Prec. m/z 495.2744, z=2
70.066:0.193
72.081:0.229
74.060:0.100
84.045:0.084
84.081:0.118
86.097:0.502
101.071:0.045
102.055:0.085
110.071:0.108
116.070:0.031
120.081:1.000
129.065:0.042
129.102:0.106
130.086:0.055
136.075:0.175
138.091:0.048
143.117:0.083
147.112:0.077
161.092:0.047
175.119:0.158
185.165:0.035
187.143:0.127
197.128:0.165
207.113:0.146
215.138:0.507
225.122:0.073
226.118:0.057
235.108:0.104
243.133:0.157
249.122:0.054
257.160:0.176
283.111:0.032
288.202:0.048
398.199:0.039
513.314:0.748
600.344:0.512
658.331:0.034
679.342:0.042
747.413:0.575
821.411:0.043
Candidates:
1. ELFSPQIR 99%
Theoretical neutral mass: 988.5342 Da
Precursor mass error: +0.1 ppm
Explained intensity: 74%
Backbone bonds with an ion: 5 of 7
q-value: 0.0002
From protein: CubicO group peptidase, beta-lactamase class C family (SAMN05444388_11289, A0A1M5TYA2)
Protein's organism: Flavobacterium johnsoniae
Residues whose order the peaks leave open: E1-L2, P5-Q6
Fragment assignments:
mz,ion
175.119,y1
288.202,y2
513.314,y4
257.160,y4++
600.344,y5
747.413,y6
243.133,b2
225.122,b2-H2O
102.055,a1
215.138,a2
207.113,int. FS-CO
226.118,int. PQ
235.108,int. FS
70.066,imm. P
84.045,imm. E-H2O
86.097,imm. L/I
101.071,imm. Q
120.081,imm. F

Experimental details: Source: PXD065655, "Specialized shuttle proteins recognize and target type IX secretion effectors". The biological material was derived from Flavobacterium johnsoniae. Sample conditions: strain: CJ1827 (streptomycin-resistant derivative of ATCC 17061); material: cell lysate; medium: Casitone Yeast Extract (CYE); extract: anti-GFP co-immunoprecipitation after DSSO cross-linking. The proteins were cleaved with trypsin. Source instrument: Q Exactive Plus. The software merged each recognised isotope cluster into one peak at charge 1.